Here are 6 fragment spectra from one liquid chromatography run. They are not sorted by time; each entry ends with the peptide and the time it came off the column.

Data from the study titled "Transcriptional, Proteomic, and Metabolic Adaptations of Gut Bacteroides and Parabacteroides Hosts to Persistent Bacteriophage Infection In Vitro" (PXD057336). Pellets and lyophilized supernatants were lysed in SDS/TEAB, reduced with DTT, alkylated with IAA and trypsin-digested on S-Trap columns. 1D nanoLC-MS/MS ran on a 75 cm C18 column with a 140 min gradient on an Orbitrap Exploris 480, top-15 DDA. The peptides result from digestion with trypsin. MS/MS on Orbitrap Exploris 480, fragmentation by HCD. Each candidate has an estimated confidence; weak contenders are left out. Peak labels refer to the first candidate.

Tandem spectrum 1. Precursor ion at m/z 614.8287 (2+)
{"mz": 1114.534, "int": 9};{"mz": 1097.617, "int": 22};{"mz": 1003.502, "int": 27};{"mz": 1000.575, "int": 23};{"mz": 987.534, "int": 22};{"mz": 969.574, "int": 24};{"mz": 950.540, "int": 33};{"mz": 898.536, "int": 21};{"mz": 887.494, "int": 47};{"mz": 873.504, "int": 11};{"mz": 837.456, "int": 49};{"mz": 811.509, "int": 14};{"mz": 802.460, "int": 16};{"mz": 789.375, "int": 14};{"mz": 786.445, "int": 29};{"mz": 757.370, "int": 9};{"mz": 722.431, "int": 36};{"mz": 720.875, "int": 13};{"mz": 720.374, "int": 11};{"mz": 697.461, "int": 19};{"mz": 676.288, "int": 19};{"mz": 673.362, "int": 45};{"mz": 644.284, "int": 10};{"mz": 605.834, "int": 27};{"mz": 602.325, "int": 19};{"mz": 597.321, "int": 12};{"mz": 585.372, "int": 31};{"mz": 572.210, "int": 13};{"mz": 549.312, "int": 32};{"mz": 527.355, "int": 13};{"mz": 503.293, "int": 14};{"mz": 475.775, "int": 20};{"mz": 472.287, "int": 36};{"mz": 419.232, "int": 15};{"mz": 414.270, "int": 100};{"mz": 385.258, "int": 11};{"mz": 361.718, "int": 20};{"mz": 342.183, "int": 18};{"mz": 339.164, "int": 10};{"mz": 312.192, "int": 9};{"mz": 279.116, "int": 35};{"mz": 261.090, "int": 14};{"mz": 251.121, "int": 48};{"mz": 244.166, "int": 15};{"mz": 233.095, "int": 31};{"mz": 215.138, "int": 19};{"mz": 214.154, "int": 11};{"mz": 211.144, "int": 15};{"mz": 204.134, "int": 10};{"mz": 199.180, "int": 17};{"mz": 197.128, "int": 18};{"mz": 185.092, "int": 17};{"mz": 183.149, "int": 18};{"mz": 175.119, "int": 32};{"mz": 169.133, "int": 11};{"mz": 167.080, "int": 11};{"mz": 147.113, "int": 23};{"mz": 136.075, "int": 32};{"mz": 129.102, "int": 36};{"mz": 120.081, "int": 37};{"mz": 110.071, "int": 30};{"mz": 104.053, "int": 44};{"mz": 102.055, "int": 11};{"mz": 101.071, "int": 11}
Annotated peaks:
m/z 175.119: y(1) +R
m/z 385.258: y(3) +PL
m/z 472.287: y(4) +S
m/z 585.372: y(5) +L
m/z 722.431: y(6) +H
m/z 361.718: y(6)^2
m/z 837.456: y(7) +D
m/z 419.232: y(7)^2
m/z 950.540: y(8) +I
m/z 475.775: y(8)^2
m/z 1097.617: y(9) +F
m/z 549.312: y(9)^2
m/z 279.116: b(2) +MF
m/z 644.284: b(5) +IDH
m/z 757.370: b(6) +L
m/z 251.121: a(2)
m/z 104.053: imm(M)
m/z 110.071: imm(H)
m/z 120.081: imm(F)
Sequence: MFIDHLSPLR
Chance of being right: 90%
Runners-up: MFIDHISPLR (10%)
The I/L forms fit the peaks equally well.
Likely interfering peptide: MPLTIAAADAVR (2+, m/z 614.84): b(3) 342.183, y(6) 602.325, y(7) 673.362, y(8) 786.445, y(9) 887.494, y(10) 1000.575
RT (min): 71.8

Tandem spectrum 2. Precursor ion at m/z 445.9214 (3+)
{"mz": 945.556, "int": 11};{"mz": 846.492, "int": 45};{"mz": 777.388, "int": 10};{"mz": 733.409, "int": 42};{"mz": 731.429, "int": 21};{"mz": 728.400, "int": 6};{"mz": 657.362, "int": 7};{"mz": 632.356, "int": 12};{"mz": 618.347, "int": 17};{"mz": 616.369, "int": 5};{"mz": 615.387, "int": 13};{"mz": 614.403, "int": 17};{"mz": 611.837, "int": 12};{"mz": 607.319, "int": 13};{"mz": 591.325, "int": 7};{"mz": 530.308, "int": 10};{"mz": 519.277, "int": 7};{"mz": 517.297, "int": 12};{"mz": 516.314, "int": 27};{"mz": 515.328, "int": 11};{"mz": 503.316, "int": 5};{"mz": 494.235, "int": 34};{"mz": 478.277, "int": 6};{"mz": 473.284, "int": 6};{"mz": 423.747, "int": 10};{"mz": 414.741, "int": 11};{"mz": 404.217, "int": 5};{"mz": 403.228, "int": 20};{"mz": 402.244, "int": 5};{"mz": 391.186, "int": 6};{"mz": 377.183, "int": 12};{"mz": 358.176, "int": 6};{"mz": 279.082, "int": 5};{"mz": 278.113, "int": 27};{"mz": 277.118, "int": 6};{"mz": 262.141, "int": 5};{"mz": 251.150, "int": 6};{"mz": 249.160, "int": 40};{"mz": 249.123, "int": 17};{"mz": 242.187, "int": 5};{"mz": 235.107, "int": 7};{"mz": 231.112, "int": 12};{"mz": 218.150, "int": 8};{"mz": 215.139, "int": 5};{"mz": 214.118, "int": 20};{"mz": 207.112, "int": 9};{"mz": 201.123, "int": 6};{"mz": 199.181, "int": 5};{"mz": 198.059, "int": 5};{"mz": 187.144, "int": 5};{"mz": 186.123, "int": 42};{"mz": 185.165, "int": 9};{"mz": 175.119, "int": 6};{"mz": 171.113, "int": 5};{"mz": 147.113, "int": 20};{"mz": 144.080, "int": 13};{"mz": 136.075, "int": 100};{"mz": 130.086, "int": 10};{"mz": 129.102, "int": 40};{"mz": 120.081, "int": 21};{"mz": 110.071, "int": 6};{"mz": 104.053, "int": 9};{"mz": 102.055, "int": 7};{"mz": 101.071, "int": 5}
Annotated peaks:
m/z 147.113: y(1) +K
m/z 262.141: y(2) +D
m/z 391.186: y(3) +E
m/z 519.277: y(4) +K
m/z 632.356: y(5) +L
m/z 733.409: y(6) +T
m/z 846.492: y(7) +I
m/z 423.747: y(7)^2
m/z 945.556: y(8) +V
m/z 530.308: y(9)^2 +N
m/z 611.837: y(10)^2 +Y
m/z 473.284: b(8)^2
m/z 129.102: y(1)-H2O
m/z 130.086: y(1)-NH3
m/z 414.741: y(7)-H2O^2
m/z 249.160: a(2)
m/z 377.183: int(YNV)
m/z 102.055: imm(E)
m/z 136.075: imm(Y)
Sequence: LYNVITLKEDK
Chance of being right: 99%
RT (min): 56.2

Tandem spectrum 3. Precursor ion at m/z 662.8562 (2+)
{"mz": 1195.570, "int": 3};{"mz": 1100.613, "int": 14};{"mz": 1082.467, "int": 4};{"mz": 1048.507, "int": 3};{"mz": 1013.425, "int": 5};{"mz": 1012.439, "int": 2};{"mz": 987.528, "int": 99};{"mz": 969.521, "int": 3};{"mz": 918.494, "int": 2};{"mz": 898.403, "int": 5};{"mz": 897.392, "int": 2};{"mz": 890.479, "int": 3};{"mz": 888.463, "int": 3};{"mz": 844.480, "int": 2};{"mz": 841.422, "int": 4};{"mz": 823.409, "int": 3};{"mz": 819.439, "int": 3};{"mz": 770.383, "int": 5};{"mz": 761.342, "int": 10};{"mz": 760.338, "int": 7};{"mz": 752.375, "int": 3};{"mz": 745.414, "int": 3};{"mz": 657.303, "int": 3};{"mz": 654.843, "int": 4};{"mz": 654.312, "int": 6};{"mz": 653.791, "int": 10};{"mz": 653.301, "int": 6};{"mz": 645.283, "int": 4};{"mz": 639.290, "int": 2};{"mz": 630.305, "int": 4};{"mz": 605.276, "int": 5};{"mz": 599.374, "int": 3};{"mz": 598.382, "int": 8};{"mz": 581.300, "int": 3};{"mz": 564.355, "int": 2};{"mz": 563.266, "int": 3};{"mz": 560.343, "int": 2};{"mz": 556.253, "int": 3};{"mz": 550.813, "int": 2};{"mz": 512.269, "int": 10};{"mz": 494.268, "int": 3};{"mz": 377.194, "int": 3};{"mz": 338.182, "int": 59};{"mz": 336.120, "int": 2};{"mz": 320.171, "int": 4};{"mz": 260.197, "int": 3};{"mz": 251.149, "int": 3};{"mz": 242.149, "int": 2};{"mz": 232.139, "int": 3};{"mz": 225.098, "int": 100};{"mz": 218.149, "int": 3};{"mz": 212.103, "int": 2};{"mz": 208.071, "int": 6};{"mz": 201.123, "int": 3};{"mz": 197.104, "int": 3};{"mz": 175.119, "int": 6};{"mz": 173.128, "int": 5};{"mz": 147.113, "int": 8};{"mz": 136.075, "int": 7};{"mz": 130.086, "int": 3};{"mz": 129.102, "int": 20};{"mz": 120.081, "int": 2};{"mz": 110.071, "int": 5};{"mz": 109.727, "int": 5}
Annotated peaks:
m/z 147.113: y(1) +K
m/z 218.149: y(2) +A
m/z 560.343: y(5) +QTL
m/z 819.439: y(7) +MQ
m/z 890.479: y(8) +A
m/z 987.528: y(9) +P
m/z 494.268: y(9)^2
m/z 1100.613: y(10) +I
m/z 550.813: y(10)^2
m/z 225.098: b(2) +SH
m/z 338.182: b(3) +I
m/z 129.102: y(1)-H2O
m/z 130.086: y(1)-NH3
m/z 201.123: y(2)-NH3
m/z 969.521: y(9)-H2O
m/z 320.171: b(3)-H2O
m/z 197.104: a(2)
m/z 251.149: int(HI)
m/z 556.253: int(PAMQQ)
m/z 657.303: int(PAMQQT)
m/z 110.071: imm(H)
Sequence: SHIPAMQQTLAK
Chance of being right: 99%
RT (min): 45.2

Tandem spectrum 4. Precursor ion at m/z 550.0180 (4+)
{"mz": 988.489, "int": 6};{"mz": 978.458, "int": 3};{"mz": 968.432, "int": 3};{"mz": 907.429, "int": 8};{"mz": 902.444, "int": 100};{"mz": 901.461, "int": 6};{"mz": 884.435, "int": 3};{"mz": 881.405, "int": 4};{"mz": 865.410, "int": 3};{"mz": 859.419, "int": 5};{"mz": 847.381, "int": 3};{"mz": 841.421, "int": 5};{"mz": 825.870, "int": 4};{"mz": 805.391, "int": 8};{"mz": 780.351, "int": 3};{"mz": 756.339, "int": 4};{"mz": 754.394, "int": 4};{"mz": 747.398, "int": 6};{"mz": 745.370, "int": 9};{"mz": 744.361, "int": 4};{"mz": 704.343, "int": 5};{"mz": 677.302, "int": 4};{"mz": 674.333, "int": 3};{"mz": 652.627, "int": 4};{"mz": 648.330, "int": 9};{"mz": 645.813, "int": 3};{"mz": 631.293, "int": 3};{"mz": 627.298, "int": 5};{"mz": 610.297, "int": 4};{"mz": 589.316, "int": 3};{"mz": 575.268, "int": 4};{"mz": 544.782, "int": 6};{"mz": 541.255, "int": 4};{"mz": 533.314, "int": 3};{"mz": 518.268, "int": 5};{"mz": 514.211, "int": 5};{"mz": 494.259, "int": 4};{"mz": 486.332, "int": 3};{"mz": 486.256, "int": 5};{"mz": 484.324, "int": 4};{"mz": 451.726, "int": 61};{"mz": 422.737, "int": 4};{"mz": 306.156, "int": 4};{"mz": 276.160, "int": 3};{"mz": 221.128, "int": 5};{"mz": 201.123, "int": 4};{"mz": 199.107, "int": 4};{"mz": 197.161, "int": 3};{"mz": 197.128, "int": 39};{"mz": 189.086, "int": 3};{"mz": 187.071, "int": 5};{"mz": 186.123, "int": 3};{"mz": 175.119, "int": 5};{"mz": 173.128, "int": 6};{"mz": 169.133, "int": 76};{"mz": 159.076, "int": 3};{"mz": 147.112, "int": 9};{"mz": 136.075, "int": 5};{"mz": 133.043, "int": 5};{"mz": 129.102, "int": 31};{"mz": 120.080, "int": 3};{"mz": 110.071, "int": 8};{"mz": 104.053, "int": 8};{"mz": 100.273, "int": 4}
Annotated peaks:
m/z 175.119: y(1) +R
m/z 648.330: y(5)
m/z 747.398: y(6) +V
m/z 907.429: y(7) +C[+57.0215]
m/z 978.458: y(8) +A
m/z 677.302: y(11)^2 +PM[+15.9949]M
m/z 825.870: y(14)^2 +PEA
m/z 652.627: y(17)^3 +PAH
m/z 422.737: b(8)^2
m/z 544.782: b(10)^2 +PM[+15.9949]
m/z 610.297: b(11)^2 +M
m/z 645.813: b(12)^2 +A
m/z 197.128: b(4)-NH3^2
m/z 306.156: int(PAH)
m/z 104.053: imm(M)
m/z 110.071: imm(H)
m/z 133.043: imm(C(cam))
Sequence: KLPAHPEAPM[+15.9949]MAC[+57.0215]VDTEKR
Chance of being right: 85%
Runners-up: KLPAHPEAPMM[+15.9949]AC[+57.0215]VDTEKR (10%)
Same sequence; the site is what is uncertain.
RT (min): 45.0

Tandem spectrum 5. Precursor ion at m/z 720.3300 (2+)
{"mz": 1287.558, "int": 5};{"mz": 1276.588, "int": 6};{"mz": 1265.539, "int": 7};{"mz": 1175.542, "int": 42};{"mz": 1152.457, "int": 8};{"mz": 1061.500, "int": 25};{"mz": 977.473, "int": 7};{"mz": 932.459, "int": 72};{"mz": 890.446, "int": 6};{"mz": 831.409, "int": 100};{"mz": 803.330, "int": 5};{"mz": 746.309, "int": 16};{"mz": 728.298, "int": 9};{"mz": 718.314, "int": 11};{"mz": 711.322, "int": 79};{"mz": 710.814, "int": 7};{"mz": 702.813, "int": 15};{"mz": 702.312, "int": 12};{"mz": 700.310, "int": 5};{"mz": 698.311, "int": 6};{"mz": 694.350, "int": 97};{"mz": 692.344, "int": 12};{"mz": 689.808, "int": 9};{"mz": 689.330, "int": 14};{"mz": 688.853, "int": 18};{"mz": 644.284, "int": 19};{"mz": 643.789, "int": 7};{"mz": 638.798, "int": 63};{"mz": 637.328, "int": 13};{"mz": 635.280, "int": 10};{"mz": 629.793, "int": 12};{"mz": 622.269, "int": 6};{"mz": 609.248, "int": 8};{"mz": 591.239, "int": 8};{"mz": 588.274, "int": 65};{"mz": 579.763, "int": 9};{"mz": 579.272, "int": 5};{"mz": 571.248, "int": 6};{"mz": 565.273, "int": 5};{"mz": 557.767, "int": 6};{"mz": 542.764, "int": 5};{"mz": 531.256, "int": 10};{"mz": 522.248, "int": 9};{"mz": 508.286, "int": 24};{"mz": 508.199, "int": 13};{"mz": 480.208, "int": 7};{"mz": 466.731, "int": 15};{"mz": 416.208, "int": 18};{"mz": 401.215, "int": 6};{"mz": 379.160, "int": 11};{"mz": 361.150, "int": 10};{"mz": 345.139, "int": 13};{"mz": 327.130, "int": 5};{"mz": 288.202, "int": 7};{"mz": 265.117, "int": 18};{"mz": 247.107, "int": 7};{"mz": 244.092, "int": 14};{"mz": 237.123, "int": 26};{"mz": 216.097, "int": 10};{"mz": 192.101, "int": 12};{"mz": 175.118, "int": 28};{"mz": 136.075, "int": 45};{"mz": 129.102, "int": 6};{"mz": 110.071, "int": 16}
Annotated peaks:
m/z 175.118: y(1) +R
m/z 288.202: y(2) +L
m/z 508.286: y(4) +GY
m/z 637.328: y(5) +E
m/z 694.350: y(6) +G
m/z 831.409: y(7) +H
m/z 416.208: y(7)^2
m/z 932.459: y(8) +T
m/z 466.731: y(8)^2
m/z 1061.500: y(9) +E
m/z 531.256: y(9)^2
m/z 1175.542: y(10) +N
m/z 588.274: y(10)^2
m/z 1276.588: y(11) +T
m/z 638.798: y(11)^2
m/z 265.117: b(2) +YT
m/z 379.160: b(3) +N
m/z 508.199: b(4) +E
m/z 609.248: b(5) +T
m/z 746.309: b(6) +H
m/z 803.330: b(7) +G
m/z 1152.457: b(10) +EGY
m/z 1265.539: b(11) +L
m/z 522.248: y(9)-H2O^2
m/z 579.272: y(10)-H2O^2
m/z 579.763: y(10)-NH3^2
m/z 629.793: y(11)-H2O^2
m/z 247.107: b(2)-H2O
m/z 361.150: b(3)-H2O
m/z 591.239: b(5)-H2O
m/z 728.298: b(6)-H2O
m/z 237.123: a(2)
m/z 480.208: a(4)
m/z 718.314: a(6)
m/z 711.322: p-H2O^2
m/z 216.097: int(TN)
m/z 244.092: int(NE)
m/z 327.130: int(TNE-H2O)
m/z 345.139: int(TNE)
m/z 110.071: imm(H)
m/z 136.075: imm(Y)
Sequence: YTNETHGEGYLR
Chance of being right: 99%
RT (min): 38.3

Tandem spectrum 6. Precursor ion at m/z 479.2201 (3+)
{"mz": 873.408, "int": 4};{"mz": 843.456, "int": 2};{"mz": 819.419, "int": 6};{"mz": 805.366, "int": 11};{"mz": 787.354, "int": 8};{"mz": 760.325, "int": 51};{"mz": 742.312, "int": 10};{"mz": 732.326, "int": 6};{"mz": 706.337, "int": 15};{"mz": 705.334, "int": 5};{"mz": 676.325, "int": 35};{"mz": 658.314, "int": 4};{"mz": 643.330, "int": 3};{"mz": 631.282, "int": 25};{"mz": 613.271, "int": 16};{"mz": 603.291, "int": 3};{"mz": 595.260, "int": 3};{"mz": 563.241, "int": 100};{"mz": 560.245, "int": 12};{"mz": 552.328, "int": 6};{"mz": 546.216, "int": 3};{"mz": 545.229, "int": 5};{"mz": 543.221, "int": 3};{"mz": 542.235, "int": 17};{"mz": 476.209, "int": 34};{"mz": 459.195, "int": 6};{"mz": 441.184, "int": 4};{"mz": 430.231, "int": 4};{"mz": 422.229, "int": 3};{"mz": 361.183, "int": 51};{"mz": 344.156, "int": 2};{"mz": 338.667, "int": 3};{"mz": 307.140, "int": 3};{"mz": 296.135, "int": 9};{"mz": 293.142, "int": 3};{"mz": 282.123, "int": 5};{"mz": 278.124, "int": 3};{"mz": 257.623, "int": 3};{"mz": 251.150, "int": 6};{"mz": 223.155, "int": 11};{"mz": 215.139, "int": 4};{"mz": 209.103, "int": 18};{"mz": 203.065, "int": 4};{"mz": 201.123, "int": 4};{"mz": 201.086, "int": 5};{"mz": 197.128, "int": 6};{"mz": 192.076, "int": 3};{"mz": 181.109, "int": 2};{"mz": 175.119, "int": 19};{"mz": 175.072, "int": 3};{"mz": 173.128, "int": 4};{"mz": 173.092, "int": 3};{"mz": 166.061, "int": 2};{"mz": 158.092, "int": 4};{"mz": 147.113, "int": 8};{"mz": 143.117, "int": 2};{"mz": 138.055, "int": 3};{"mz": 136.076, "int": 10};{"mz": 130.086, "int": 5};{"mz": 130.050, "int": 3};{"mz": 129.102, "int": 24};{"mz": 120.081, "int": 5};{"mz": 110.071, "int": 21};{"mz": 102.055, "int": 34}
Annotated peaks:
m/z 175.119: y(1) +R
m/z 361.183: y(3) +GE
m/z 476.209: y(4) +D
m/z 563.241: y(5) +S
m/z 282.123: y(5)^2
m/z 676.325: y(6) +L
m/z 338.667: y(6)^2
m/z 805.366: y(7) +E
m/z 209.103: b(2) +AH
m/z 296.135: b(3) +S
m/z 459.195: b(4) +Y
m/z 560.245: b(5) +T
m/z 631.282: b(6) +A
m/z 760.325: b(7) +E
m/z 873.408: b(8) +L
m/z 158.092: y(1)-NH3
m/z 344.156: y(3)-NH3
m/z 545.229: y(5)-H2O
m/z 546.216: y(5)-NH3
m/z 658.314: y(6)-H2O
m/z 787.354: y(7)-H2O
m/z 278.124: b(3)-H2O
m/z 441.184: b(4)-H2O
m/z 542.235: b(5)-H2O
m/z 613.271: b(6)-H2O
m/z 307.140: b(6)-H2O^2
m/z 742.312: b(7)-H2O
m/z 181.109: a(2)
m/z 603.291: a(6)
m/z 732.326: a(7)
m/z 173.092: int(TA)
m/z 173.128: int(LS-CO)
m/z 175.072: int(SD-CO)
m/z 201.086: int(AE)
m/z 201.123: int(LS)
m/z 203.065: int(SD)
m/z 102.055: imm(E)
m/z 110.071: imm(H)
m/z 136.076: imm(Y)
Sequence: AHSYTAELSDGER
Chance of being right: 99%
RT (min): 39.8